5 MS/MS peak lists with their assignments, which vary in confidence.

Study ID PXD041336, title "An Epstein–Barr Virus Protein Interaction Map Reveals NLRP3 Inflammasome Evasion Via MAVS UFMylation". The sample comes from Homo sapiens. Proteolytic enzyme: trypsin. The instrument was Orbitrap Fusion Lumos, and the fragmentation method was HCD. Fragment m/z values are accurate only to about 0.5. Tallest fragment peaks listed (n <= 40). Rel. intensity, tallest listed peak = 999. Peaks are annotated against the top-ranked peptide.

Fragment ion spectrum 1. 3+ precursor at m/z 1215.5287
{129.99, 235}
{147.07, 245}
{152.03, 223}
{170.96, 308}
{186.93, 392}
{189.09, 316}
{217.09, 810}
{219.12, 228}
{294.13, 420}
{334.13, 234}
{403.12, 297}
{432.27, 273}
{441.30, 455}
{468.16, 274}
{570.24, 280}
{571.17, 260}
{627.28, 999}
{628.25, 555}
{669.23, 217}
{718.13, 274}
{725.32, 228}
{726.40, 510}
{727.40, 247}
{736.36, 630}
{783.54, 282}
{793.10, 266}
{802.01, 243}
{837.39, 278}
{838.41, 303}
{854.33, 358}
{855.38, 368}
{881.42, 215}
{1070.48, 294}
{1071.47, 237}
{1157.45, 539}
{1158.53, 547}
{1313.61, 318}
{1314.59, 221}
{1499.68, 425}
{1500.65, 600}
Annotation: y1-NH3 129.99 | y1 147.07 | a2 189.09 | b2 217.09 | y2 294.13 | b4 403.12 | y3 441.30 | y4 570.24 | y5 627.28 | y6 726.40 | y6 iso1 727.40 | y7-NH3 837.39 | y7 854.33 | y9 1070.48 | y9 iso1 1071.47 | y10 1157.45 | y12 1313.61 | y12 iso1 1314.59 | y14 1499.68 | b29-H2O++ 1500.65
Rank 1: TDADSESDNSDNNTIFVQGLGEGVSTDQVGEFFK and a sodium ion in place of a proton (+21.982 Da), position not fixed by the fragments, 0.40
Measured neutral mass: 3643.564 Da

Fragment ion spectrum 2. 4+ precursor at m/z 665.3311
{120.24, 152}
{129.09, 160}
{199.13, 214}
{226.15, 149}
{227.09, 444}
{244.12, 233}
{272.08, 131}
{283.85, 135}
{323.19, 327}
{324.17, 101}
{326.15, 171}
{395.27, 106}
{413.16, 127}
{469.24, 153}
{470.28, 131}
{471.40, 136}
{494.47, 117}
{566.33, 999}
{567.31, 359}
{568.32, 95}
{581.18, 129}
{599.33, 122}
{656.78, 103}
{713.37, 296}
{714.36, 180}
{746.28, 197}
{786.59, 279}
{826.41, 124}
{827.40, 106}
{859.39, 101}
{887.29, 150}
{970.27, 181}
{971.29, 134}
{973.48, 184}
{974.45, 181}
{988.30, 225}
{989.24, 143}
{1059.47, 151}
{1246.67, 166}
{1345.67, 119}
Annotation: imm(F) 120.24 | b5-H2O++ 227.09 | b5 471.40 | y7 746.28 | b17++ 786.59 | a9 859.39 | b9 887.29 | y9 973.48 | b14 1246.67 | b15 1345.67
Rank 1: KVVGSM[Oxidation]PTAGSAGSVPENLNLFPEPGS, 0.80
Measured neutral mass: 2657.295 Da

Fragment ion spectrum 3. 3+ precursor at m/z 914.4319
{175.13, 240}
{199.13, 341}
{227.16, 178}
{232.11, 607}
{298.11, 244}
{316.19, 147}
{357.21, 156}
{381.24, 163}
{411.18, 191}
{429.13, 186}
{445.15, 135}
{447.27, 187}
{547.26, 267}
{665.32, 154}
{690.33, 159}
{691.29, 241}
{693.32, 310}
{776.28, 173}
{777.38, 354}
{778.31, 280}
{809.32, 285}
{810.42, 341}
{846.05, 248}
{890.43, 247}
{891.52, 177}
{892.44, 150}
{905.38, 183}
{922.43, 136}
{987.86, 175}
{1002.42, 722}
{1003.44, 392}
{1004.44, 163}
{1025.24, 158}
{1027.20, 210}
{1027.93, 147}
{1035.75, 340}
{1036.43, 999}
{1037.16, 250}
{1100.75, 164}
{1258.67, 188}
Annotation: no ion series assigned
Rank 1: no reliable match
Measured neutral mass: 2740.274 Da

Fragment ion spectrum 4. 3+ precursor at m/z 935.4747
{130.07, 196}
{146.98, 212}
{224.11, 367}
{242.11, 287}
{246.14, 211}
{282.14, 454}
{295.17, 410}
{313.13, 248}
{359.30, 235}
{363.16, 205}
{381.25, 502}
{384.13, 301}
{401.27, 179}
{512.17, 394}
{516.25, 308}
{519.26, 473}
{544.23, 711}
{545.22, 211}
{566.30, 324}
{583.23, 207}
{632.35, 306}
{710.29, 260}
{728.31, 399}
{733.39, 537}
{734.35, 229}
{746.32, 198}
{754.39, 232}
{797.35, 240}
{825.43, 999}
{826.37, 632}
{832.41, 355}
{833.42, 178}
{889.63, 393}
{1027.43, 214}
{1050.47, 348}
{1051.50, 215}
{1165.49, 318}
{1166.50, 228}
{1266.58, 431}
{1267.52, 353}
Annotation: y1-NH3 130.07 | y1 146.98 | y2 246.14 | y3 359.30 | y5 519.26 | b6 583.23 | y6 632.35 | b7-H2O 728.31 | y7 733.39 | y7 iso1 734.35 | b7 746.32 | y8 832.41 | y8 iso1 833.42 | y18++ 889.63 | b10 or b21-H2O++ 1027.43 | y10 1050.47 | y10 iso1 1051.50 | y11 1165.49 | y11 iso1 1166.50 | y12 1266.58 | y12 iso1 1267.52
Rank 1: TTPPSVYPLAPGSAAQTN[+0.9840]SMVTLGCLVK, 0.85
Measured neutral mass: 2803.402 Da

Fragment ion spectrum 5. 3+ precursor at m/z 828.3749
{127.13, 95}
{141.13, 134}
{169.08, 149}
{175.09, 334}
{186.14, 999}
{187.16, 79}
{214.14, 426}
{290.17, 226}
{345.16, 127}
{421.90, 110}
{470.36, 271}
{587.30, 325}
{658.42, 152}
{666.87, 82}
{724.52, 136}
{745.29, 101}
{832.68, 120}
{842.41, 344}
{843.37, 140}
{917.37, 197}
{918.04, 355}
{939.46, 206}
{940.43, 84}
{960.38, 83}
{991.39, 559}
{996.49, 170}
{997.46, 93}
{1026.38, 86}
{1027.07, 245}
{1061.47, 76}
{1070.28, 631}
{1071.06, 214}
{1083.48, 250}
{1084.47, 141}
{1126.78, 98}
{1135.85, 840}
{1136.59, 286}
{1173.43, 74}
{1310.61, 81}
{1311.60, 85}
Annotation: y1 175.09 | a2 186.14 | b2 214.14 | y2 290.17 | b3 345.16 | y8++ 421.90 | y9++ 470.36 | y5 587.30 | y6 658.42 | y14++ 724.52 | y7 745.29 | y16++ 832.68 | y8 842.41 | y8 iso1 843.37 | y18++ 917.37 | y9 939.46 | y9 iso1 940.43 | y19++ 991.39 | y10 996.49 | y20++ 1026.38 | y21++ 1070.28 | y11 1083.48 | y11 iso1 1084.47 | y22++ 1135.85 | b11 1173.43 | y13 1310.61
Rank 1: NVMSAFGLTDDQVSGPPSAPAEDR with a sodium ion in place of a proton (+21.982 Da); the site is not settled, 0.90
Measured neutral mass: 2482.103 Da